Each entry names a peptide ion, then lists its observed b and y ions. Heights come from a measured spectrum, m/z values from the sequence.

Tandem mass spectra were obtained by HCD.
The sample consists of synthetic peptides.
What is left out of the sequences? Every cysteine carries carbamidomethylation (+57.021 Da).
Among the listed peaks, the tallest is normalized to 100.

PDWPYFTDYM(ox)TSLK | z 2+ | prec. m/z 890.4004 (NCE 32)
147.11 9 y1
213.09 100 b2
260.20 3 y2
347.23 4 y3
399.17 47 b3
448.28 10 y4
496.22 4 b4
595.31 8 y5
691.32 18 y11^2
758.38 17 y6
784.36 8 y12^2
806.35 3 b6
873.40 10 y7
974.45 24 y8
1121.52 32 y9
1284.58 21 y10
1381.63 62 y11

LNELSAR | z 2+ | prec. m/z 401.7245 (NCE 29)
175.12 36 y1
228.13 63 b2
246.16 16 y2
333.19 88 y3
357.18 12 b3
446.27 62 y4
557.29 11 b5
575.31 97 y5
628.33 1 b6
689.36 100 y6

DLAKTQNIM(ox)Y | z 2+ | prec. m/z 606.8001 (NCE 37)
182.08 46 y1
229.12 100 b2
300.16 20 b3
329.12 90 y2
329.18 6 b6^2
386.20 11 b7^2
428.25 11 b4
442.20 6 y3
442.75 3 b8^2
529.30 17 b5
657.36 25 b6
771.40 59 b7
884.48 10 b8
913.44 3 y7
984.48 4 y8

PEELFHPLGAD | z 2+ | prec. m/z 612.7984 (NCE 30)
134.04 11 y1
205.08 7 y2
227.10 66 b2
262.10 3 y3
356.15 41 b3
375.19 4 y4
377.18 19 b6^2
425.71 9 b7^2
469.23 24 b4
472.24 100 y5
482.25 23 b8^2
510.76 37 b9^2
546.28 30 b10^2
609.30 18 y6
616.30 11 b5
753.36 53 b6
756.37 22 y7
869.45 26 y8
963.49 8 b8
998.49 66 y9
1127.54 54 y10

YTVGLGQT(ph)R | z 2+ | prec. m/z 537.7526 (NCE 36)
175.12 55 y1
265.12 60 b2
327.65 5 y5^2
421.21 8 b4
541.21 47 y4
654.30 16 y5
711.32 100 y6
810.39 52 y7
911.43 17 y8

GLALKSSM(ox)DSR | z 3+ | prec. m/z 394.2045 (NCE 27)
171.11 46 b2
175.12 3 y1
242.15 6 b3
262.15 62 y2
377.18 5 y3
413.69 78 y7^2
460.23 2 b9^2
470.23 33 y8^2
505.75 100 y9^2
524.21 3 y4
611.25 14 y5
698.28 64 y6
826.37 21 y7

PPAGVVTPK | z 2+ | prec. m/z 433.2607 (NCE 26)
147.11 3 y1
195.11 4 b2
244.17 39 y2
266.15 3 b3
323.17 1 b4
345.21 7 y3
384.73 100 y8^2
422.24 7 b5
444.28 3 y4
521.31 9 b6
543.35 1 y5
600.37 13 y6
622.36 28 b7
671.41 22 y7
768.46 61 y8

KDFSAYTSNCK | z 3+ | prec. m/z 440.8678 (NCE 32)
147.11 89 y1
244.13 35 b2
307.14 85 y2
386.67 69 y6^2
391.20 24 b3
407.19 11 b7^2
421.19 37 y3
422.19 15 y7^2
465.70 43 y8^2
478.23 12 b4
508.22 92 y4
539.24 54 y9^2
549.27 82 b5
596.75 94 y10^2
609.27 100 y5
712.33 17 b6
772.33 10 y6

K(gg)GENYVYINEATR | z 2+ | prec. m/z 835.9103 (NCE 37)
175.12 30 y1
276.17 7 y2
300.17 11 b2
347.20 26 y3
429.21 24 b3
476.25 11 y4
483.26 2 y8^2
543.25 3 b4
590.29 35 y5
686.33 2 y11^2
703.37 36 y6
706.32 6 b5
805.38 3 b6
866.44 100 y7
965.51 63 y8
1128.57 36 y9
1242.61 25 y10
1371.65 14 y11
1428.68 22 y12

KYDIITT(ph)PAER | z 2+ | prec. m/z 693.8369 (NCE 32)
175.12 13 y1
292.17 12 b2
304.16 4 y2
375.20 2 y3
407.19 22 b3
472.25 100 y4
520.28 20 b4
633.36 15 b5
653.27 2 y5
734.41 3 b6
754.31 18 y6
867.40 26 y7
980.48 14 y8
1095.51 22 y9
1258.57 15 y10

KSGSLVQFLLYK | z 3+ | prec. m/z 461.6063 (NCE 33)
147.11 31 y1
216.13 3 b2
268.68 2 y4^2
273.16 2 b3
286.67 3 b6^2
310.18 77 y2
350.70 2 b7^2
360.19 8 b4
423.26 41 y3
473.27 100 b5
536.34 25 y4
572.34 40 b6
683.41 32 y5
700.40 14 b7
811.47 9 y6
847.47 5 b8
910.54 1 y7
960.55 2 b9
1073.64 1 b10